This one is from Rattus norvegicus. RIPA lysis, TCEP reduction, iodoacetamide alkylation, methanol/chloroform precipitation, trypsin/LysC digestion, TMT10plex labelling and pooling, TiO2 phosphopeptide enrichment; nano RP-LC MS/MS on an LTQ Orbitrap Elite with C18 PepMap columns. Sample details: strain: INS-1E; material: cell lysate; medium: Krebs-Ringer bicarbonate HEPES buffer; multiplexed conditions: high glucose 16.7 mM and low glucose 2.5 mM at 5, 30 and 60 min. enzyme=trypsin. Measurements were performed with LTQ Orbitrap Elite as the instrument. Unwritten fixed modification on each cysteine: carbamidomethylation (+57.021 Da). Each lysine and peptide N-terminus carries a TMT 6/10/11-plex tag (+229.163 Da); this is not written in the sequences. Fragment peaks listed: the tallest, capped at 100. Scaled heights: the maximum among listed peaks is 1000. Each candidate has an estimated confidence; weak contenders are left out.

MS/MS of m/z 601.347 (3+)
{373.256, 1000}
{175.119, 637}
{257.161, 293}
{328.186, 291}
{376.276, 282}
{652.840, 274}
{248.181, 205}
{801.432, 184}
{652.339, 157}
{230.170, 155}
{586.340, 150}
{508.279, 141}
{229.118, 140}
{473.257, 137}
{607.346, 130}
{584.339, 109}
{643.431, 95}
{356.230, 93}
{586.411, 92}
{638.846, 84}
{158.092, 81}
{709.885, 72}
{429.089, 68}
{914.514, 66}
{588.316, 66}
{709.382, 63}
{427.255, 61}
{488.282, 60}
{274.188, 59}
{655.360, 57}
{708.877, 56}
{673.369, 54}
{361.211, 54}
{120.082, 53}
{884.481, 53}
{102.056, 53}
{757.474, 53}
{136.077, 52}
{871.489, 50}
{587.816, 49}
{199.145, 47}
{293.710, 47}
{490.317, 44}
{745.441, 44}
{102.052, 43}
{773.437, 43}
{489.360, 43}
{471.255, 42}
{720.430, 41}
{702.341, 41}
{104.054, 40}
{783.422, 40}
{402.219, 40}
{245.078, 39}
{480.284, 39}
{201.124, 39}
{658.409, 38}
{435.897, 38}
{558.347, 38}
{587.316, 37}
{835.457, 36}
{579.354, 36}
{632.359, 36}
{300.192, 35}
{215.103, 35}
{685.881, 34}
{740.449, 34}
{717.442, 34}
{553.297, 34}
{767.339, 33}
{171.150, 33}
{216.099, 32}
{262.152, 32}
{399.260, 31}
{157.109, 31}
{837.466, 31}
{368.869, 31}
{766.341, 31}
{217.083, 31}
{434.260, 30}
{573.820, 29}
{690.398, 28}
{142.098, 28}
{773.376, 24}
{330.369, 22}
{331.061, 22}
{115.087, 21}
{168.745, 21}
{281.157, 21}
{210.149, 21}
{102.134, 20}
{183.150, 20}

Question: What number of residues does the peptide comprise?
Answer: The peptide has 13 residues.

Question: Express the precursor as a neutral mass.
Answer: First m/z − 1.00728, then × 3: 1801.019 Da.

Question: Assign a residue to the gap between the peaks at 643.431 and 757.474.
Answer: The residue mass of asparagine (N) is 114.043, which matches the gap of 114.043.

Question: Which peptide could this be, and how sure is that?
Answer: GDALSQLMNGPIK
Reliability: firm, 99%

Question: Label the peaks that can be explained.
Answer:
mz,ion
376.276,y1
489.360,y2
586.411,y3
293.710,y3++
643.431,y4
757.474,y5
402.219,b2
473.257,b3
586.340,b4
673.369,b5
801.432,b6
914.514,b7
740.449,y5-NH3
871.489,y6-NH3
655.360,b5-H2O
783.422,b6-H2O
558.347,a4
773.437,a6
104.054,imm. M
230.170,tag ion

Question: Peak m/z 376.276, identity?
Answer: m/z 376.276 represents y1, namely the last residue (K), charge 1+.